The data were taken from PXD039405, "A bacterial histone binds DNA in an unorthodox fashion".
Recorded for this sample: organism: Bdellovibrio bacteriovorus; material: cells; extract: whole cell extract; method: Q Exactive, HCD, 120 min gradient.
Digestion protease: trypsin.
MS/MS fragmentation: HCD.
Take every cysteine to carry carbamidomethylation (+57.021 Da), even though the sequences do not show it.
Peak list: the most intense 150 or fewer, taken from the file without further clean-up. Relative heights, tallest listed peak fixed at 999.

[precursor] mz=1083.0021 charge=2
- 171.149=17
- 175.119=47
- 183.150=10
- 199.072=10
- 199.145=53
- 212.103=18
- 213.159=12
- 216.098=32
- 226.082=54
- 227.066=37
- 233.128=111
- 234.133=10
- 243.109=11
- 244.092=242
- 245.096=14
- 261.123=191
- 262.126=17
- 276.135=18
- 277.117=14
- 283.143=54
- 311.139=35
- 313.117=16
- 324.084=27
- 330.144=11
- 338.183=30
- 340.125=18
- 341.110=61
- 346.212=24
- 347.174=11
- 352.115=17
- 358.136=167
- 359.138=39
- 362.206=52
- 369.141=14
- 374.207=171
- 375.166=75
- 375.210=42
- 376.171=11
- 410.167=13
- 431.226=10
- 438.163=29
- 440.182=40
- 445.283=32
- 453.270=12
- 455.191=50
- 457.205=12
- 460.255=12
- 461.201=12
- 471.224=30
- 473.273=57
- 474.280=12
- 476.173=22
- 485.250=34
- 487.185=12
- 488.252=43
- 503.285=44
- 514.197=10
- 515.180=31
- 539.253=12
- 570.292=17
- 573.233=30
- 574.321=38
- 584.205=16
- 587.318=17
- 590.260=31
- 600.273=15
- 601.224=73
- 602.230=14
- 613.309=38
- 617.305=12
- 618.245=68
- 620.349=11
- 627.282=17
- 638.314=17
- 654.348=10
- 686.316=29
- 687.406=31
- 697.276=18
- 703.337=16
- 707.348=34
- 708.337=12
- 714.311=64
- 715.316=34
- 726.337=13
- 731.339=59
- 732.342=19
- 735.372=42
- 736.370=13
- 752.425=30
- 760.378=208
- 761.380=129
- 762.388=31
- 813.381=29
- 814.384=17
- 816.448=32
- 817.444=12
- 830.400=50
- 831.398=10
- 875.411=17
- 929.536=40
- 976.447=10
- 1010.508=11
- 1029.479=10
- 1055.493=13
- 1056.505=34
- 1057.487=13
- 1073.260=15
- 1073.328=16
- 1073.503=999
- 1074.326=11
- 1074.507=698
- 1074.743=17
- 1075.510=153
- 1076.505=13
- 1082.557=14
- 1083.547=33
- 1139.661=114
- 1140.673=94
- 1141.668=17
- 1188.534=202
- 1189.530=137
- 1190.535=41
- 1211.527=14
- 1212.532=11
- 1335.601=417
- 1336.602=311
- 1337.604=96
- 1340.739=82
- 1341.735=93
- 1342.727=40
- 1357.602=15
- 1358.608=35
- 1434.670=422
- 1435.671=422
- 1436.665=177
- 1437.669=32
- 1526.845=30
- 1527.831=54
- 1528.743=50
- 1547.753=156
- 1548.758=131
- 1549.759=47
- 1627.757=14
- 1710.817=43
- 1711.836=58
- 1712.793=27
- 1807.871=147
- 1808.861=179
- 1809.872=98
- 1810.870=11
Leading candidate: NENPYIVFDPTDFQFYR
Assignment confidence: 99%
Mods: none; Chemical formula: C102H137N23O30; Calculated mass: 2163.9902 Da; Precursor error: -0.2 ppm; Intensity explained: 80%; Source protein: Lipoprotein (B9G79_17815, A0A1Z3NCU9); Protein positions: 220-236
Marked peaks: y1+ (175.119); NP internal (212.103); IV internal (213.159); a2+ (216.098); b2-H2O+ (226.082); b2-NH3+ (227.066); PY-CO internal (233.128); PY-CO internal 13C (234.133); b2+ (244.092); b2+ 13C (245.096); PY internal (261.123); PY internal 13C (262.126); FQ internal (276.135); FY-CO internal (283.143); FY internal (311.139); a3+ (330.144); y2+ (338.183); b3-H2O+ (340.125); b3-NH3+ (341.110); b3+ (358.136); b3+ 13C (359.138); PYI internal (374.207); NPY internal (375.166); PYI internal 13C (375.210); NPY internal 13C (376.171); b4-NH3+ (438.163); b4+ (455.191); FDPT internal (461.201); PYIV internal (473.273); PYIV internal 13C (474.280); y3+ (485.250); NPYI internal (488.252); a5+ (590.260); b5-NH3+ (601.224); b5-NH3+ 13C (602.230); y4+ (613.309); b5+ (618.245); PYIVF internal (620.349); a6+ (703.337); b6-NH3+ (714.311); b6-NH3+ 13C (715.316); b6+ (731.339); b6+ 13C (732.342); PYIVFD internal (735.372); PYIVFD internal 13C (736.370); y5+ (760.378); y5+ 13C (761.380); y5+ 13C2 (762.388); b7-NH3+ (813.381); b7-NH3+ 13C (814.384); b7+ (830.400); b7+ 13C (831.398); y6+ (875.411); y7+ (976.447); y8-H2O+ (1055.493); y8+ (1073.503); y8+ 13C (1074.507); y8+ 13C2 (1075.510); y8+ 13C3 (1076.505); y9+ (1188.534); y9+ 13C (1189.530); y9+ 13C2 (1190.535); y10+ (1335.601); y10+ 13C (1336.602); y10+ 13C2 (1337.604); y11+ (1434.670); y11+ 13C (1435.671); y11+ 13C2 (1436.665); y11+ 13C3 (1437.669); y12+ (1547.753); y12+ 13C (1548.758); y12+ 13C2 (1549.759); y13+ (1710.817); y14+ (1807.871); y14+ 13C (1808.861); y14+ 13C2 (1809.872); y14+ 13C3 (1810.870)
Likely interfering peptide: VVYFESVSNPILEIADLQK [z=2] - b2+ (199.145); b3+ (362.206); y4+ (503.285); y5+ (574.321); b5+ (638.314); y6+ (687.406); y7+ (816.448); y8+ (929.536); y10+ (1139.661); y12+ (1340.739); y14+ (1526.845)